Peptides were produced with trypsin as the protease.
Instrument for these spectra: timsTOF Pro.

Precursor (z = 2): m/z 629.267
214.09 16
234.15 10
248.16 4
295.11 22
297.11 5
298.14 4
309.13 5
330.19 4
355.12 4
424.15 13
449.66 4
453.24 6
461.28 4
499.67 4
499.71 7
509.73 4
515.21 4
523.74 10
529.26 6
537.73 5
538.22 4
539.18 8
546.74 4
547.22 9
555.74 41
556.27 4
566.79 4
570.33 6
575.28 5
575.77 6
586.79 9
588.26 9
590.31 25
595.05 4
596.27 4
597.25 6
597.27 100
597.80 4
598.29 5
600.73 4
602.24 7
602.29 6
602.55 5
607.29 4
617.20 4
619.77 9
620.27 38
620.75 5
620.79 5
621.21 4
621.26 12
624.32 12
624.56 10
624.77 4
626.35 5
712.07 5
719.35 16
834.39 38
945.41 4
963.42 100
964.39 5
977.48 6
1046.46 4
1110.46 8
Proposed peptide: FM[+15.9949]EDEENLSK
Probability correct: 99%
Chemical formula: C52H80N12O22S
Matched intensity: 64%
Backbone bonds with an ion: 7 of 9
Neutral mass: 1256.519 Da
Stretches of unproven order: N7-L8, S9-K10
Fragment matches: y2 (234.15), b2 (295.11), b3 (424.15), y4 (461.28), y9-CH4SO++ (523.74), b4 (539.18), y9-H2O++ (546.74), y9-NH3++ (547.22), y9++ (555.74), y5 (590.31), prec-CH4SO++ (597.27), prec-H2O++ (620.27), prec-NH3++ (620.75), y6 (719.35), y7 (834.39), y8-H2O (945.41), y8 (963.42), y9-CH4SO (1046.46), y9 (1110.46)